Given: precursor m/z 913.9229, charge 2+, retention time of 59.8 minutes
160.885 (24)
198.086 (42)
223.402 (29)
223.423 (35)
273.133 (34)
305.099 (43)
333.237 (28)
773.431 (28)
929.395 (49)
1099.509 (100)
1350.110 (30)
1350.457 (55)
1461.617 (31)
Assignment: NWDRELDGLNTM[+15.9949]IAY - low
Measured neutral mass: 1825.831 Da
Fragment matches: 1099.509 = b(9) | 929.395 = b(7) | 273.133 = a(2) | 1461.617 = b(12)

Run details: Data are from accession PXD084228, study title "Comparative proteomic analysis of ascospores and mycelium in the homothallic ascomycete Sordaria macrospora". The biological source of the sample is Sordaria macrospora. Recorded for this sample: genotype: wild type; medium: SWG medium. Proteolysis was carried out with trypsin. The measurements used Q Exactive HF as the mass spectrometer and HCD for fragmentation.